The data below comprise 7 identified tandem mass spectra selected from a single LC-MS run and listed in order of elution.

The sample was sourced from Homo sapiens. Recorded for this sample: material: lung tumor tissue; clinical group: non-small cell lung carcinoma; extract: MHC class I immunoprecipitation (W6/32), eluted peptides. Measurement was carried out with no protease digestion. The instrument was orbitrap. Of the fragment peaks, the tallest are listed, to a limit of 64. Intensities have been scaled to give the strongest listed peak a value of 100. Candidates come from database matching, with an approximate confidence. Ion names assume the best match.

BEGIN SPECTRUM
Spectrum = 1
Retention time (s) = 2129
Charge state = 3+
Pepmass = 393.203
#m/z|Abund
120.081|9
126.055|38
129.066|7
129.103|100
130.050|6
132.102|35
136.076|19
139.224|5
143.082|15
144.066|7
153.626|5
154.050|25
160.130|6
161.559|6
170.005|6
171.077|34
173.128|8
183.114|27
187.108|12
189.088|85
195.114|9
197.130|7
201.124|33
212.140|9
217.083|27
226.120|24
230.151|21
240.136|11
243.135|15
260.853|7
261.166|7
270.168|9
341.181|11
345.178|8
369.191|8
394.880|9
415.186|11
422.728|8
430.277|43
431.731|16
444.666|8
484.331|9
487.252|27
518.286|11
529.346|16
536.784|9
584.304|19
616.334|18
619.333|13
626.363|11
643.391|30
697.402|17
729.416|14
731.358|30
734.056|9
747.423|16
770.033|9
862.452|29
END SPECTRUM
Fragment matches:
| m/z | ion |
|---|---|
| 132.102 | y1 |
| 518.286 | y4 |
| 619.333 | y5 |
| 747.423 | y6 |
| 862.452 | y7 |
| 431.731 | y7²⁺ |
| 217.083 | b2 |
| 243.135 | y2-H2O |
| 729.416 | y6-H2O |
| 422.728 | y7-H2O²⁺ |
| 536.784 | y9-H2O²⁺ |
| 189.088 | a2 |
| 345.178 | internal DKT |
ID: SEVDKTKEEL - almost certain, 99%
Intensity explained: 27%
Order not fixed by the main ion series: S1-E2, K7-E9

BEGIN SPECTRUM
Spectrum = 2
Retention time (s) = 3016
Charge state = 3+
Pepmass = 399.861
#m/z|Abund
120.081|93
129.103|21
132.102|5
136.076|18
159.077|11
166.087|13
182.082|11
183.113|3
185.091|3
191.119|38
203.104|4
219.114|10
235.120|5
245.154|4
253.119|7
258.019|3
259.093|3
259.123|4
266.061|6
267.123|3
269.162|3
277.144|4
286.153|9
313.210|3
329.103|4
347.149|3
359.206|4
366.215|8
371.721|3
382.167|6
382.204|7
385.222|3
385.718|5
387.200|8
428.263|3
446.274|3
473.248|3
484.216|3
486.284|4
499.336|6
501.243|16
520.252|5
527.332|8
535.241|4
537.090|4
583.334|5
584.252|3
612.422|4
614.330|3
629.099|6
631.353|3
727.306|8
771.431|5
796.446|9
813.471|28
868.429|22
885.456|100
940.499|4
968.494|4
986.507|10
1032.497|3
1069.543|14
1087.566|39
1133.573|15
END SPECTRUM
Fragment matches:
| m/z | ion |
|---|---|
| 166.087 | y1 |
| 584.252 | y4 |
| 286.153 | b2 |
| 387.200 | b3 |
| 501.243 | b4 |
| 614.330 | b5 |
| 385.718 | b6²⁺ |
| 885.456 | b7 |
| 1032.497 | b8 |
| 520.252 | y4-CH4SO |
| 484.216 | b4-NH3 |
| 868.429 | b7-NH3 |
| 968.494 | b8-CH4SO |
| 359.206 | a3 |
| 473.248 | a4 |
| 385.222 | internal IRD |
| 120.081 | Imm-F |
ID: RETNIRDM[Oxidation]F - almost certain, 99%
Intensity explained: 44%
Protein match: Protein sel-1 homolog 1 (SEL1L, Q9UBV2)
Residues: 722-730
Order not fixed by the main ion series: R1-E2

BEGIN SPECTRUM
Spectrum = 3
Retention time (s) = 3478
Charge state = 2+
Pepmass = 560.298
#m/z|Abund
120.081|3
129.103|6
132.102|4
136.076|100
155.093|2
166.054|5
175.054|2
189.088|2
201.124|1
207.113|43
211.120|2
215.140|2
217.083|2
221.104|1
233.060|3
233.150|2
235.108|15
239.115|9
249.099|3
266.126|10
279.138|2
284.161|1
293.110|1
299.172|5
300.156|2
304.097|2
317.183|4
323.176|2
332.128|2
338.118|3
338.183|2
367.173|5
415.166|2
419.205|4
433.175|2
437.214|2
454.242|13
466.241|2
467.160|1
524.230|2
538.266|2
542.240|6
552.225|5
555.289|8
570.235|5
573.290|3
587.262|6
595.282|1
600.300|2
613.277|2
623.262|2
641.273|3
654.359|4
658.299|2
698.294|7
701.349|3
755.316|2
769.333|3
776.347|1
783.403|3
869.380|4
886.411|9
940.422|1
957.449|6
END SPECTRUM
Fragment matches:
| m/z | ion |
|---|---|
| 132.102 | y1 |
| 233.150 | y2 |
| 573.290 | b5 |
| 701.349 | b6 |
| 215.140 | y2-H2O |
| 783.403 | b7-NH3 |
ID: KEDTVQVSTL - highly likely, 90%
Intensity explained: 5%
Protein match: Peptidyl-prolyl cis-trans isomerase FKBP10 (FKBP10, Q96AY3)
Residues: 152-161
Order not fixed by the main ion series: K1-V5, V7-S8
Likely interfering peptide: YACEVTHQGL/2 at m/z 560.76, with b2 235.108, y3 317.183, b3 338.118, y4 454.242, b4 467.160, y5 555.289, y6 654.359, y8 886.411, y9 957.449

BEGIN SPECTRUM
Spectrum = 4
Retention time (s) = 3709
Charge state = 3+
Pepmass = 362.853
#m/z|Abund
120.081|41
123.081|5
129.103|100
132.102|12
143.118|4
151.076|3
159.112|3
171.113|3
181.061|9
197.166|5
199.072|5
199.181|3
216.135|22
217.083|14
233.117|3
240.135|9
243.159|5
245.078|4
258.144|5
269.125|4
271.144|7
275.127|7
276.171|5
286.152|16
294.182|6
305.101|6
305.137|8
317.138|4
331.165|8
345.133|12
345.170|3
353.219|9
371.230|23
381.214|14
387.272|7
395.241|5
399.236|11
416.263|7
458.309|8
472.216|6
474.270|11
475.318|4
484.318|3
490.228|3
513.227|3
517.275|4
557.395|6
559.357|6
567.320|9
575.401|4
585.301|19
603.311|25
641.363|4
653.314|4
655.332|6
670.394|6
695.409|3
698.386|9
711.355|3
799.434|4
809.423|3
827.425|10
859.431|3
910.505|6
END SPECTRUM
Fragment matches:
| m/z | ion |
|---|---|
| 294.182 | y2 |
| 381.214 | y3 |
| 567.320 | y5 |
| 695.409 | y6 |
| 245.078 | b2 |
| 276.171 | y2-H2O |
| 217.083 | a2 |
| 120.081 | Imm-F |
ID: DEFKSVSKF - almost certain, 99%
Intensity explained: 16%
Protein match: UTP--glucose-1-phosphate uridylyltransferase (UGP2, Q16851)
Residues: 316-324
Order not fixed by the main ion series: D1-E2, S5-V6, K8-F9

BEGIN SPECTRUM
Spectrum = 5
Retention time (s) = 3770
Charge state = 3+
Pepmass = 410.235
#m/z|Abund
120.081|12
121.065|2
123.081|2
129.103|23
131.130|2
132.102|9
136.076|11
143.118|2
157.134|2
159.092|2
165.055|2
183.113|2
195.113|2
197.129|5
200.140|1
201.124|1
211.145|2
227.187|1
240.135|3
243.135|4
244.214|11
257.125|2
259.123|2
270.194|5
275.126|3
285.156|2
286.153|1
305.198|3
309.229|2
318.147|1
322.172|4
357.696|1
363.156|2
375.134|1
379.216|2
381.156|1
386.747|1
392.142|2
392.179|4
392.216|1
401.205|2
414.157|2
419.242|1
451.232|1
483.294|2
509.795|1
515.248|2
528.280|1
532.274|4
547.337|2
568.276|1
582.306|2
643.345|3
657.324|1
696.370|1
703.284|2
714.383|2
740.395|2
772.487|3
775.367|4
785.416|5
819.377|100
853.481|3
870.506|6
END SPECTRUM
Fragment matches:
| m/z | ion |
|---|---|
| 132.102 | y1 |
| 515.248 | b5 |
| 643.345 | b6 |
| 322.172 | b6²⁺ |
| 714.383 | b7 |
| 357.696 | b7²⁺ |
| 785.416 | b8 |
| 243.135 | y2-NH3 |
| 240.135 | b2-H2O |
| 696.370 | b7-H2O |
ID: KEADAKAAIAQL - highly likely, 90%
Intensity explained: 12%
Protein match: RNA-binding protein 14 (RBM14, Q96PK6)
Residues: 121-132
Order not fixed by the main ion series: K1-A5, I9-Q11

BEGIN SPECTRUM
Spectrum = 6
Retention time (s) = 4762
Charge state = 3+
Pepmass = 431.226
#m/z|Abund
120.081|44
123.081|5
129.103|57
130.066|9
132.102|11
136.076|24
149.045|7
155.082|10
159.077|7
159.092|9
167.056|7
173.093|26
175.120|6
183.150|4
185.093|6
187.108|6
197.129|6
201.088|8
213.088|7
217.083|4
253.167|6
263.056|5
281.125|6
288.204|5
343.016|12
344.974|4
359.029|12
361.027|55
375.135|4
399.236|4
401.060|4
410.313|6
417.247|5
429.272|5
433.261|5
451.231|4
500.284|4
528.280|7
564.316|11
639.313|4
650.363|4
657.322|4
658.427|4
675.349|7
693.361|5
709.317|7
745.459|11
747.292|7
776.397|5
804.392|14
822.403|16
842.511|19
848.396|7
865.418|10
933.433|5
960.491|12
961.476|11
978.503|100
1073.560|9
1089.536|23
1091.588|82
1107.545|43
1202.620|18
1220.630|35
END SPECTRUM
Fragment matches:
| m/z | ion |
|---|---|
| 132.102 | y1 |
| 288.204 | y2 |
| 417.247 | y3 |
| 564.316 | y4 |
| 693.361 | y5 |
| 822.403 | y6 |
| 978.503 | y7 |
| 1091.588 | y8 |
| 1220.630 | y9 |
| 201.088 | b2 |
| 399.236 | y3-H2O |
| 675.349 | y5-H2O |
| 804.392 | y6-H2O |
| 960.491 | y7-H2O |
| 961.476 | y7-NH3 |
| 1202.620 | y9-H2O |
| 173.093 | a2 |
| 528.280 | internal EIRE |
| 120.081 | Imm-F |
ID: AEIREEFERL - almost certain, 99%
Intensity explained: 47%
Protein match: DnaJ homolog subfamily C member 11 (DNAJC11, Q9NVH1)
Residues: 101-110
Order not fixed by the main ion series: none

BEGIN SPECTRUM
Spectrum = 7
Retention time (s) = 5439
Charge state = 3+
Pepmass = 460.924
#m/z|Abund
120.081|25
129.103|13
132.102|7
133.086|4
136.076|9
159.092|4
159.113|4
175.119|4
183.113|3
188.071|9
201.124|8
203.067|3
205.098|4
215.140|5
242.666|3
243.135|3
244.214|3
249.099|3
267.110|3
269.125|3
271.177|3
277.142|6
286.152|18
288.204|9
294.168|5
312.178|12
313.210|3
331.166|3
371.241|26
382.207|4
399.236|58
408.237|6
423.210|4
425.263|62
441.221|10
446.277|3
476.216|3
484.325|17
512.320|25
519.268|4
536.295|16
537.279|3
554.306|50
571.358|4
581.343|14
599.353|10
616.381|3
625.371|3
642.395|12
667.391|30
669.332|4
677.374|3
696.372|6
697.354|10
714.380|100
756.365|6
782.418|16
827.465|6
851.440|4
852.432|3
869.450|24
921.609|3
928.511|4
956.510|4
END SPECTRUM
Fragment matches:
| m/z | ion |
|---|---|
| 132.102 | y1 |
| 288.204 | y2 |
| 425.263 | y3 |
| 554.306 | y4 |
| 667.391 | y5 |
| 782.418 | y6 |
| 869.450 | y7 |
| 286.152 | b2 |
| 399.236 | b3 |
| 512.320 | b4 |
| 599.353 | b5 |
| 714.380 | b6 |
| 827.465 | b7 |
| 956.510 | b8 |
| 271.177 | y2-NH3 |
| 408.237 | y3-NH3 |
| 536.295 | y4-H2O |
| 537.279 | y4-NH3 |
| 851.440 | y7-H2O |
| 852.432 | y7-NH3 |
| 269.125 | b2-NH3 |
| 382.207 | b3-NH3 |
| 581.343 | b5-H2O |
| 696.372 | b6-H2O |
| 697.354 | b6-NH3 |
| 371.241 | a3 |
| 484.325 | a4 |
| 571.358 | a5 |
| 928.511 | a8 |
| 183.113 | internal IS-H2O |
| 201.124 | internal IS |
| 203.067 | internal SD |
| 215.140 | internal EL-CO |
| 243.135 | internal EL |
| 249.099 | internal EH-H2O |
| 267.110 | internal EH |
| 294.168 | internal HR |
| 423.210 | internal EHR |
ID: RELISDLEHRL - almost certain, 99%
Intensity explained: 79%
Protein match: Tripartite motif-containing protein 5 (TRIM5, Q9C035)
Residues: 229-239
Order not fixed by the main ion series: R1-E2